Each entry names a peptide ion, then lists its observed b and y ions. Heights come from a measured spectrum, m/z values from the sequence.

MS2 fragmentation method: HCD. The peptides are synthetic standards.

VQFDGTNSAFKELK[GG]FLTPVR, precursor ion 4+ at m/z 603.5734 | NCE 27
#1 Mz = 175.119 | relInt = 9.0 | assignment = y_1
#2 Mz = 186.124 | relInt = 2.0 | assignment = y_3++
#3 Mz = 228.134 | relInt = 100.0 | assignment = b_2
#4 Mz = 236.648 | relInt = 2.0 | assignment = y_4++
#5 Mz = 371.240 | relInt = 53.0 | assignment = y_3
#6 Mz = 375.203 | relInt = 7.0 | assignment = b_3
#7 Mz = 472.288 | relInt = 77.0 | assignment = y_4
#8 Mz = 487.793 | relInt = 14.0 | assignment = y_7++
#9 Mz = 544.335 | relInt = 5.0 | assignment = y_8++
#10 Mz = 550.651 | relInt = 2.0 | assignment = y_13+++
#11 Mz = 585.372 | relInt = 56.0 | assignment = y_5
#12 Mz = 641.355 | relInt = 11.0 | assignment = y_16+++
#13 Mz = 672.904 | relInt = 15.0 | assignment = y_10++
#14 Mz = 679.697 | relInt = 15.0 | assignment = y_17+++
#15 Mz = 719.354 | relInt = 4.0 | assignment = b_13++
#16 Mz = 728.720 | relInt = 94.0 | assignment = y_18+++
#17 Mz = 732.440 | relInt = 64.0 | assignment = y_6
#18 Mz = 746.438 | relInt = 46.0 | assignment = y_11++
#19 Mz = 762.342 | relInt = 4.0 | assignment = b_7
#20 Mz = 771.406 | relInt = 9.0 | assignment = y_19+++
#21 Mz = 781.956 | relInt = 30.0 | assignment = y_12++
#22 Mz = 825.472 | relInt = 28.0 | assignment = y_13++
#23 Mz = 840.423 | relInt = 4.0 | assignment = b_14++
#24 Mz = 882.494 | relInt = 32.0 | assignment = y_14++
#25 Mz = 933.018 | relInt = 5.0 | assignment = y_15++
#26 Mz = 961.528 | relInt = 23.0 | assignment = y_16++
#27 Mz = 974.578 | relInt = 8.0 | assignment = y_7
#28 Mz = 1019.042 | relInt = 15.0 | assignment = y_17++

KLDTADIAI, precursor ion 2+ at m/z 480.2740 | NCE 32
#1 Mz = 132.102 | relInt = 80.0 | assignment = y_1
#2 Mz = 203.139 | relInt = 39.0 | assignment = y_2
#3 Mz = 242.186 | relInt = 3.0 | assignment = b_2
#4 Mz = 322.666 | relInt = 2.0 | assignment = b_6++
#5 Mz = 357.213 | relInt = 10.0 | assignment = b_3
#6 Mz = 458.261 | relInt = 4.0 | assignment = b_4
#7 Mz = 529.298 | relInt = 14.0 | assignment = b_5
#8 Mz = 644.325 | relInt = 100.0 | assignment = b_6
#9 Mz = 757.409 | relInt = 52.0 | assignment = b_7
#10 Mz = 828.446 | relInt = 21.0 | assignment = b_8

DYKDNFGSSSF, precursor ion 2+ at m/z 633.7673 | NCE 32
#1 Mz = 166.086 | relInt = 100.0 | assignment = y_1
#2 Mz = 253.118 | relInt = 70.0 | assignment = y_2
#3 Mz = 279.098 | relInt = 6.0 | assignment = b_2
#4 Mz = 340.150 | relInt = 4.0 | assignment = y_3
#5 Mz = 407.193 | relInt = 4.0 | assignment = b_3
#6 Mz = 420.680 | relInt = 3.0 | assignment = b_7++
#7 Mz = 427.182 | relInt = 3.0 | assignment = y_4
#8 Mz = 522.219 | relInt = 10.0 | assignment = b_4
#9 Mz = 631.272 | relInt = 6.0 | assignment = y_6
#10 Mz = 636.262 | relInt = 21.0 | assignment = b_5
#11 Mz = 783.331 | relInt = 10.0 | assignment = b_6
#12 Mz = 840.352 | relInt = 10.0 | assignment = b_7
#13 Mz = 927.384 | relInt = 8.0 | assignment = b_8
#14 Mz = 988.437 | relInt = 15.0 | assignment = y_9
#15 Mz = 1014.416 | relInt = 5.0 | assignment = b_9
#16 Mz = 1101.448 | relInt = 3.0 | assignment = b_10

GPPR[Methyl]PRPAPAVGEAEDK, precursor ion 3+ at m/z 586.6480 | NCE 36
#1 Mz = 147.113 | relInt = 38.0 | assignment = y_1
#2 Mz = 155.081 | relInt = 10.0 | assignment = b_2
#3 Mz = 262.140 | relInt = 53.0 | assignment = y_2
#4 Mz = 391.182 | relInt = 3.0 | assignment = y_3
#5 Mz = 422.251 | relInt = 3.0 | assignment = b_4
#6 Mz = 458.225 | relInt = 3.0 | assignment = y_9++
#7 Mz = 462.219 | relInt = 11.0 | assignment = y_4
#8 Mz = 506.296 | relInt = 10.0 | assignment = b_10++
#9 Mz = 555.830 | relInt = 10.0 | assignment = b_11++
#10 Mz = 584.341 | relInt = 24.0 | assignment = b_12++
#11 Mz = 648.284 | relInt = 7.0 | assignment = y_6
#12 Mz = 648.862 | relInt = 100.0 | assignment = b_13++
#13 Mz = 668.846 | relInt = 4.0 | assignment = y_13++
#14 Mz = 684.381 | relInt = 40.0 | assignment = b_14++
#15 Mz = 747.352 | relInt = 4.0 | assignment = y_7
#16 Mz = 748.902 | relInt = 75.0 | assignment = b_15++
#17 Mz = 806.416 | relInt = 86.0 | assignment = b_16++
#18 Mz = 915.442 | relInt = 10.0 | assignment = y_9

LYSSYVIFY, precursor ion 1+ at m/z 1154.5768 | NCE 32
#1 Mz = 182.081 | relInt = 7.0 | assignment = y_1
#2 Mz = 277.155 | relInt = 100.0 | assignment = b_2
#3 Mz = 329.150 | relInt = 50.0 | assignment = y_2
#4 Mz = 364.187 | relInt = 55.0 | assignment = b_3
#5 Mz = 442.234 | relInt = 3.0 | assignment = y_3
#6 Mz = 451.219 | relInt = 50.0 | assignment = b_4
#7 Mz = 614.282 | relInt = 41.0 | assignment = b_5
#8 Mz = 713.350 | relInt = 32.0 | assignment = b_6
#9 Mz = 826.435 | relInt = 3.0 | assignment = b_7

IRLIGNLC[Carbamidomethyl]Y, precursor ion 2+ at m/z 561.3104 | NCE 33
#1 Mz = 182.081 | relInt = 38.0 | assignment = y_1
#2 Mz = 270.192 | relInt = 6.0 | assignment = b_2
#3 Mz = 334.216 | relInt = 8.0 | assignment = b_6++
#4 Mz = 342.112 | relInt = 54.0 | assignment = y_2
#5 Mz = 383.277 | relInt = 6.0 | assignment = b_3
#6 Mz = 390.758 | relInt = 11.0 | assignment = b_7++
#7 Mz = 455.196 | relInt = 2.0 | assignment = y_3
#8 Mz = 496.361 | relInt = 20.0 | assignment = b_4
#9 Mz = 553.382 | relInt = 8.0 | assignment = b_5
#10 Mz = 667.425 | relInt = 100.0 | assignment = b_6
#11 Mz = 780.509 | relInt = 86.0 | assignment = b_7
#12 Mz = 940.540 | relInt = 25.0 | assignment = b_8
#13 Mz = 1008.530 | relInt = 2.0 | assignment = y_8

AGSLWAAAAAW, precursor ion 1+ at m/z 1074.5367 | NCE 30
#1 Mz = 276.134 | relInt = 15.0 | assignment = y_2
#2 Mz = 515.261 | relInt = 29.0 | assignment = b_5
#3 Mz = 586.298 | relInt = 60.0 | assignment = b_6
#4 Mz = 657.336 | relInt = 100.0 | assignment = b_7
#5 Mz = 728.373 | relInt = 96.0 | assignment = b_8
#6 Mz = 799.410 | relInt = 78.0 | assignment = b_9
#7 Mz = 870.447 | relInt = 36.0 | assignment = b_10

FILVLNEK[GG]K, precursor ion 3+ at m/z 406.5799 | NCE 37
#1 Mz = 147.113 | relInt = 14.0 | assignment = y_1
#2 Mz = 261.160 | relInt = 100.0 | assignment = b_2
#3 Mz = 374.244 | relInt = 42.0 | assignment = b_3
#4 Mz = 389.251 | relInt = 60.0 | assignment = y_2
#5 Mz = 518.293 | relInt = 33.0 | assignment = y_3
#6 Mz = 632.336 | relInt = 38.0 | assignment = y_4
#7 Mz = 745.420 | relInt = 46.0 | assignment = y_5
#8 Mz = 844.489 | relInt = 12.0 | assignment = y_6

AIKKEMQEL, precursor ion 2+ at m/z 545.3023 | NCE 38
#1 Mz = 132.102 | relInt = 100.0 | assignment = y_1
#2 Mz = 185.128 | relInt = 52.4 | assignment = b_2
#3 Mz = 261.145 | relInt = 11.1 | assignment = y_2
#4 Mz = 389.194 | relInt = 9.5 | assignment = y_6++
#5 Mz = 389.203 | relInt = 12.7 | assignment = y_3
#6 Mz = 453.242 | relInt = 11.1 | assignment = y_7++
#7 Mz = 570.361 | relInt = 31.7 | assignment = b_5
#8 Mz = 701.401 | relInt = 23.8 | assignment = b_6
#9 Mz = 777.381 | relInt = 55.6 | assignment = y_6
#10 Mz = 829.460 | relInt = 17.5 | assignment = b_7
#11 Mz = 905.476 | relInt = 84.1 | assignment = y_7
#12 Mz = 958.503 | relInt = 6.3 | assignment = b_8

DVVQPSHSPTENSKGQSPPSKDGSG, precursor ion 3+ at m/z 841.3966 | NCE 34
#1 Mz = 163.071 | relInt = 4.0 | assignment = y_2
#2 Mz = 215.103 | relInt = 100.0 | assignment = b_2
#3 Mz = 314.171 | relInt = 48.0 | assignment = b_3
#4 Mz = 335.120 | relInt = 2.0 | assignment = y_4
#5 Mz = 372.680 | relInt = 7.0 | assignment = y_8++
#6 Mz = 442.230 | relInt = 6.0 | assignment = b_4
#7 Mz = 463.215 | relInt = 14.0 | assignment = y_5
#8 Mz = 550.247 | relInt = 5.0 | assignment = y_6
#9 Mz = 572.783 | relInt = 5.0 | assignment = y_12++
#10 Mz = 589.278 | relInt = 2.0 | assignment = b_11++
#11 Mz = 616.299 | relInt = 3.0 | assignment = y_13++
#12 Mz = 647.299 | relInt = 19.0 | assignment = y_7
#13 Mz = 673.321 | relInt = 3.0 | assignment = y_14++
#14 Mz = 744.352 | relInt = 90.0 | assignment = y_8
#15 Mz = 763.373 | relInt = 3.0 | assignment = b_7
#16 Mz = 782.374 | relInt = 3.0 | assignment = b_15++
#17 Mz = 788.366 | relInt = 2.0 | assignment = y_16++
#18 Mz = 831.384 | relInt = 19.0 | assignment = y_9
#19 Mz = 836.892 | relInt = 9.0 | assignment = y_17++
#20 Mz = 846.403 | relInt = 3.0 | assignment = b_16++
#21 Mz = 850.405 | relInt = 8.0 | assignment = b_8
#22 Mz = 880.408 | relInt = 9.0 | assignment = y_18++
#23 Mz = 889.919 | relInt = 3.0 | assignment = b_17++
#24 Mz = 938.445 | relInt = 2.0 | assignment = b_18++
#25 Mz = 948.938 | relInt = 6.0 | assignment = y_19++
#26 Mz = 959.443 | relInt = 2.0 | assignment = y_10
#27 Mz = 986.972 | relInt = 2.0 | assignment = b_19++
#28 Mz = 992.454 | relInt = 4.0 | assignment = y_20++
#29 Mz = 1016.464 | relInt = 17.0 | assignment = y_11
#30 Mz = 1030.488 | relInt = 1.0 | assignment = b_20++
#31 Mz = 1040.980 | relInt = 34.0 | assignment = y_21++
#32 Mz = 1144.559 | relInt = 2.0 | assignment = y_12
#33 Mz = 1154.544 | relInt = 3.0 | assignment = y_23++
#34 Mz = 1177.548 | relInt = 3.0 | assignment = b_11
#35 Mz = 1291.591 | relInt = 1.0 | assignment = b_12

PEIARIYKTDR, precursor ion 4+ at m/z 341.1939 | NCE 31
#1 Mz = 175.119 | relInt = 77.0 | assignment = y_1
#2 Mz = 196.100 | relInt = 4.0 | assignment = y_3++
#3 Mz = 227.103 | relInt = 18.0 | assignment = b_2
#4 Mz = 260.148 | relInt = 3.0 | assignment = y_4++
#5 Mz = 284.166 | relInt = 33.0 | assignment = b_5++
#6 Mz = 290.146 | relInt = 46.0 | assignment = y_2
#7 Mz = 340.187 | relInt = 3.0 | assignment = b_3
#8 Mz = 340.708 | relInt = 8.0 | assignment = b_6++
#9 Mz = 341.530 | relInt = 2.0 | assignment = y_8+++
#10 Mz = 358.210 | relInt = 1.0 | assignment = b_9+++
#11 Mz = 379.224 | relInt = 9.0 | assignment = y_9+++
#12 Mz = 391.194 | relInt = 100.0 | assignment = y_3
#13 Mz = 396.552 | relInt = 1.0 | assignment = b_10+++
#14 Mz = 398.222 | relInt = 2.0 | assignment = y_6++
#15 Mz = 411.224 | relInt = 2.0 | assignment = b_4
#16 Mz = 422.240 | relInt = 4.0 | assignment = b_7++
#17 Mz = 476.272 | relInt = 9.0 | assignment = y_7++
#18 Mz = 511.791 | relInt = 85.0 | assignment = y_8++
#19 Mz = 519.289 | relInt = 31.0 | assignment = y_4
#20 Mz = 567.325 | relInt = 11.0 | assignment = b_5
#21 Mz = 568.333 | relInt = 21.0 | assignment = y_9++
#22 Mz = 680.409 | relInt = 5.0 | assignment = b_6
#23 Mz = 682.352 | relInt = 9.0 | assignment = y_5
#24 Mz = 795.436 | relInt = 4.0 | assignment = y_6

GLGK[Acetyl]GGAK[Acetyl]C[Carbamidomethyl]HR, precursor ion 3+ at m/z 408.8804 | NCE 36
#1 Mz = 171.113 | relInt = 15.0 | assignment = b_2
#2 Mz = 175.119 | relInt = 38.0 | assignment = y_1
#3 Mz = 228.134 | relInt = 17.0 | assignment = b_3
#4 Mz = 312.178 | relInt = 22.0 | assignment = y_2
#5 Mz = 321.661 | relInt = 14.0 | assignment = y_4++
#6 Mz = 357.179 | relInt = 11.0 | assignment = y_5++
#7 Mz = 385.690 | relInt = 12.0 | assignment = y_6++
#8 Mz = 414.201 | relInt = 25.0 | assignment = y_7++
#9 Mz = 472.209 | relInt = 52.0 | assignment = y_3
#10 Mz = 499.253 | relInt = 5.0 | assignment = y_8++
#11 Mz = 527.764 | relInt = 3.0 | assignment = y_9++
#12 Mz = 642.314 | relInt = 27.0 | assignment = y_4
#13 Mz = 713.351 | relInt = 14.0 | assignment = y_5
#14 Mz = 770.373 | relInt = 19.0 | assignment = y_6
#15 Mz = 827.394 | relInt = 100.0 | assignment = y_7